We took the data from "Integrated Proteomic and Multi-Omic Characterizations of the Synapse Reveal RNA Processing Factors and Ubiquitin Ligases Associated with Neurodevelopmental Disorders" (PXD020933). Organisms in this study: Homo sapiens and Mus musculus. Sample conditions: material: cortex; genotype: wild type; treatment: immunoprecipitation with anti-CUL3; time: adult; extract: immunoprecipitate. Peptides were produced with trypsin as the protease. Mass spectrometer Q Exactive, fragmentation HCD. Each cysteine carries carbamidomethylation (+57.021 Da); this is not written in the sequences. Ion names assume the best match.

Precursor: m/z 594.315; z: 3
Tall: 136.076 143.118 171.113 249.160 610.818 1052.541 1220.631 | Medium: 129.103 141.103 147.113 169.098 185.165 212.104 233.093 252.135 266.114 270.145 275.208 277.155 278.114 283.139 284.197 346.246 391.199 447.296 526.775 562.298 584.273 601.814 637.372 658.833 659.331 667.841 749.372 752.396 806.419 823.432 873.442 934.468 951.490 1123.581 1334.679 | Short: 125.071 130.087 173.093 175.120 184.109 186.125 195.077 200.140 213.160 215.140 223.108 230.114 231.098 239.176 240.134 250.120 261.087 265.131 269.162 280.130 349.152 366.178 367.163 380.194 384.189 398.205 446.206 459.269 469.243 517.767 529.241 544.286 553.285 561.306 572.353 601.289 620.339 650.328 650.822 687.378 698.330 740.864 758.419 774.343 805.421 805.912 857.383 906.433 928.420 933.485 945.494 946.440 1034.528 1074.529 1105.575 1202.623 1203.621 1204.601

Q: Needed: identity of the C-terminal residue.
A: Residue: lysine (K).

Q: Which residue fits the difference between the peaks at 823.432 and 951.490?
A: A gap of 128.058 fits glutamine (Q), residue mass 128.059.

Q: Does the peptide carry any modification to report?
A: Yes. To report: oxidation to kynurenine on W12.

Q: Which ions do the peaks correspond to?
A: 129.103 is y1-H2O | 130.087 is y1-NH3 | 136.076 is imm(Y) | 141.103 is internal PA-CO | 143.118 is a2 | 147.113 is y1 | 169.098 is internal PA | 171.113 is b2 | 173.093 is internal AT | 184.109 is internal NP-CO | 185.165 is internal VI-CO | 200.140 is internal AK | 212.104 is internal NP | 213.160 is internal VI | 230.114 is internal TQ | 249.160 is internal IY-CO | 250.120 is internal YN-CO | 252.135 is internal PAT-H2O | 270.145 is internal PAT | 275.208 is y2 | 277.155 is internal IY | 278.114 is internal YN | 283.139 is internal NPA | 284.197 is b3 | 346.246 is y3 | 384.189 is internal NPAT | 391.199 is internal IYN | 398.205 is internal PATQ | 446.206 is internal YNPA | 447.296 is y4 | 469.243 is internal PATQA | 517.767 is y9-H2O++ | 526.775 is y9++ | 553.285 is y10-H2O++ | 561.306 is b5 | 562.298 is y10++ | 584.273 is internal PATQAD | 601.814 is y11-H2O++ | 610.818 is y11++ | 620.339 is y5-NH3 | 637.372 is y5 | 658.833 is y12-H2O++ | 659.331 is y12-NH3++ | 667.841 is y12++ | 740.864 is y13-NH3++ | 749.372 is y13++ | 752.396 is y6 | 805.421 is y7-H2O | 805.912 is y14++ | 806.419 is y14++ iso1 | 823.432 is y7 | 933.485 is y8-H2O | 934.468 is y8-NH3 | 951.490 is y8 | 1034.528 is y9-H2O | 1052.541 is y9 | 1105.575 is y10-H2O | 1123.581 is y10 | 1202.623 is y11-H2O | 1203.621 is y11-H2O iso1 | 1220.631 is y11 | 1334.679 is y12

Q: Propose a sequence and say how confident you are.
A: AVIYNPATQADW(+3.99)TAKK
ID confidence: 90%

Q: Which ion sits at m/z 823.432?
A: It is y7 at m/z 823.432: the last 7 residues (ADWTAKK), charge 1+.

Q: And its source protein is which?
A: Myosin-10 (MYH10, P35580, Homo sapiens), residues 19 to 34 (not unique: other genes encoding it, 1).

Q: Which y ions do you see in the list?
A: y1, y2, y3, y4, y5, y6, y7, y8, y9, y10, y11, y12, y13 and y14.

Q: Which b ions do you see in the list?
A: b2, b3 and b5.